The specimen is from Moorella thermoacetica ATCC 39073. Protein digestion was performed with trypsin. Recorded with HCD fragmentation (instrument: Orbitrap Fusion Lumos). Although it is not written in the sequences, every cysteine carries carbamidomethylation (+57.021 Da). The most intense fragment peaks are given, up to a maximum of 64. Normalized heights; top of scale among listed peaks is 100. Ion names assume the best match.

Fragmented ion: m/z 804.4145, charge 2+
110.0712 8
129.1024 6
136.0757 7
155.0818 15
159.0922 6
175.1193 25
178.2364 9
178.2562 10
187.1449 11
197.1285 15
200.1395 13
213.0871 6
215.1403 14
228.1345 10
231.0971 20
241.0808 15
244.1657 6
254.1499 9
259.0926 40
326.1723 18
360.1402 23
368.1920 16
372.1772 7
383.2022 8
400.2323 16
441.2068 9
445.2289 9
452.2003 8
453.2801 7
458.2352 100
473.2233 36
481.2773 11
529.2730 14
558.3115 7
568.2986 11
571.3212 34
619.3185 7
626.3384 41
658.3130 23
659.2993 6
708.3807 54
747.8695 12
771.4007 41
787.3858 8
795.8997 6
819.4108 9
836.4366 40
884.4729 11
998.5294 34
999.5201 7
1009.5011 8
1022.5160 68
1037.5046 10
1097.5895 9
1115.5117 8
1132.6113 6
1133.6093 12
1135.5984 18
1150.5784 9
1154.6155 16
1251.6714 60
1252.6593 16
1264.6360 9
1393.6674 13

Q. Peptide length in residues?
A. It has 13 residues.

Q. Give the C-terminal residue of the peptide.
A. Arginine, written R.

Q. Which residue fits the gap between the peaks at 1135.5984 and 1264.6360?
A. With a residue mass of 129.0426, glutamate (E) matches the gap of 129.0376.

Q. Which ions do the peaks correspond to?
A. y1 +R 175.1193, y4 +PGE 458.2352, y5 +L 571.3212, y6 +H 708.3807, y7 +Q 836.4366, y8 +W 1022.5160, y9 +I 1135.5984, y9(2+) 568.2986, y10 +E 1264.6360, y11 +E 1393.6674, y12(2+) +T 747.8695, b2 +IT 215.1403, b4 +EE 473.2233, b8 1037.5046, b9 +L 1150.5784, y4-NH3 441.2068, y7-NH3 819.4108, b2-H2O 197.1285, b3-H2O 326.1723, a2 187.1449, a4 445.2289, precursor-NH3(2+) 795.8997, PG internal 155.0818, TE-H2O internal 213.0871, TE internal 231.0971, EE-H2O internal 241.0808, EE internal 259.0926, TEE internal 360.1402, EEI internal 372.1772, WQH internal 452.2003, Imm-H 110.0712, Imm-W 159.0922

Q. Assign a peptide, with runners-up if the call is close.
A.
- ITEEIWQHLPGER | firm, 99%

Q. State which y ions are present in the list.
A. y1, y4, y5, y6, y7, y8, y9, y10, y11 and y12.

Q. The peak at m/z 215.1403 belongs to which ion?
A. At m/z 215.1403: b2, corresponding to the first 2 residues (IT), charge 1+.

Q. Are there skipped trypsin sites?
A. Count: 0.